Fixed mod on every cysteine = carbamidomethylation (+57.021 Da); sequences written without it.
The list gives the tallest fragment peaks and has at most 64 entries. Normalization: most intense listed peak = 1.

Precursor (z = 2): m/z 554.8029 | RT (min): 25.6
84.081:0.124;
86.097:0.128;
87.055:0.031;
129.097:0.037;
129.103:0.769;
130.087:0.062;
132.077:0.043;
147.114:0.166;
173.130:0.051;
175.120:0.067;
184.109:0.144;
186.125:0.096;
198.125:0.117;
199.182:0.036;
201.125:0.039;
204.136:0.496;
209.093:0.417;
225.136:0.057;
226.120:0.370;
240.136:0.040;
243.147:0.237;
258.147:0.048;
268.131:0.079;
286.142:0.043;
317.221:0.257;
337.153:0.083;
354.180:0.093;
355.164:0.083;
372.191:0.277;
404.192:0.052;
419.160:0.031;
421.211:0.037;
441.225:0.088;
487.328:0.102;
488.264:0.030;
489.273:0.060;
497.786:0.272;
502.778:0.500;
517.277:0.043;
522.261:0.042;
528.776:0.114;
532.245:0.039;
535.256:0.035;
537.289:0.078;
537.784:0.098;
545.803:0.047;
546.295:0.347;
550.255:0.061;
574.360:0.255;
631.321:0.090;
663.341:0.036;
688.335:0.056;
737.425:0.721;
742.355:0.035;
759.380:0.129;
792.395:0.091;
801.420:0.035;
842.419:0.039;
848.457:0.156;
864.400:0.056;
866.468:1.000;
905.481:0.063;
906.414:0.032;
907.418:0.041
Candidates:
1. NKEYSGLLGK, 99%
Modified residues: none | Matched intensity: 69% | Order taken from the database: G6-L7
Peak annotations: 147.114 is y1+ +K, 204.136 is y2+ +G, 317.221 is y3+ +L, 487.328 is y5+ +GL, 574.360 is y6+ +S, 737.425 is y7+ +Y, 866.468 is y8+ +E, 497.786 is y9++ +K, 243.147 is b2+ +NK, 372.191 is b3+ +E, 535.256 is b4+ +Y, 792.395 is b7+ +SGL, 905.481 is b8+ +L, 129.103 is y1-H2O+, 130.087 is y1-NH3+, 186.125 is y2-H2O+, 848.457 is y8-H2O+, 489.273 is y9-NH3++, 225.136 is b2-H2O+, 226.120 is b2-NH3+, 354.180 is b3-H2O+, 355.164 is b3-NH3+, 87.055 is a1+, 545.803 is precursor-H2O++, 546.295 is precursor-NH3++, 240.136 is int. KE-H2O, 258.147 is int. KE, 421.211 is int. KEY, 84.081 is K-NH3 immonium, 86.097 is L/I immonium
Probably mixed in: VTM(ox)QNLNDR (2+, m/z 553.77): 175.120 is y1+, 201.125 is b2+, 404.192 is y3+, 517.277 is y4+, 631.321 is y5+, 759.380 is y6+, 906.414 is y7+

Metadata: Sample source (organism): Prevotella intermedia ATCC 25611 = DSM 20706. Sample details: strain: ATCC 25611. Protease: trypsin. Instrument: Orbitrap Fusion Lumos.